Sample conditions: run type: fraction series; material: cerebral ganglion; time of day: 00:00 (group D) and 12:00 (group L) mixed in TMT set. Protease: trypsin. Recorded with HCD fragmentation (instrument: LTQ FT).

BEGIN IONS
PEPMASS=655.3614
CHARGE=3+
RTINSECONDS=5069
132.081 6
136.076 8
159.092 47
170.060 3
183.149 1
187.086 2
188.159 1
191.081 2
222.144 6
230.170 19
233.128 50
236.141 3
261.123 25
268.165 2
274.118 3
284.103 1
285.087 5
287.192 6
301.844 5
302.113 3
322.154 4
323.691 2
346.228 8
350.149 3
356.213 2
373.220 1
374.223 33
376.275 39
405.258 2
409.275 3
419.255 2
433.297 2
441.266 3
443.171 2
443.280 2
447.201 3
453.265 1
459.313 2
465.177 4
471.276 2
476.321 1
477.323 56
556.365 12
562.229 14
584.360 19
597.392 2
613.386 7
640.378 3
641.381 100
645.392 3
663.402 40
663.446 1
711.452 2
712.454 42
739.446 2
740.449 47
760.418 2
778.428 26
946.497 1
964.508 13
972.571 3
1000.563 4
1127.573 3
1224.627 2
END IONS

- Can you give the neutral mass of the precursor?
  Multiplying (m/z − 1.00728) by 3 gives a neutral mass of 1963.062 Da.

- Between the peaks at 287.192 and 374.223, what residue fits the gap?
  The interval measures 87.031 and matches serine (S), residue mass 87.032.

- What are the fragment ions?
  376.275 (y1 +K(tmt)) | 477.323 (y2 +T) | 663.402 (y3 +W) | 778.428 (y4 +D) | 964.508 (y5 +W) | 1127.573 (y6 +Y) | 1224.627 (y7 +P) | 287.192 (b1 +(tmt)-G) | 374.223 (b2 +S) | 471.276 (b3 +P) | 584.360 (b4 +I) | 641.381 (b5 +G) | 740.449 (b6 +V) | 1000.563 (b8 +PY) | 459.313 (y2-H2O) | 645.392 (y3-H2O) | 323.691 (y3-NH3(2+)) | 760.418 (y4-H2O) | 946.497 (y5-H2O) | 356.213 (b2-H2O) | 453.265 (b3-H2O) | 346.228 (a2) | 443.280 (a3) | 556.365 (a4) | 613.386 (a5) | 712.454 (a6) | 972.571 (a8) | 233.128 (internal-PY-CO) | 261.123 (internal-PY) | 268.165 (internal-PIG) | 274.118 (internal-WD-CO) | 302.113 (internal-WD) | 322.154 (internal-YW-CO) | 350.149 (internal-YW) | 447.201 (internal-PYW) | 465.177 (internal-YWD) | 562.229 (internal-PYWD) | 136.076 (immonium Y) | 159.092 (immonium W) | 230.170 (tag ion)

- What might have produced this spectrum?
  (tmt)-GSPIGVPYWDWTK(tmt)
Reliability: 0.99

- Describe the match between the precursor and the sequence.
  The error is +0.7 ppm, given a calculated m/z of 655.3609.

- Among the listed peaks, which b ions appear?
  b1, b2, b3, b4, b5, b6 and b8.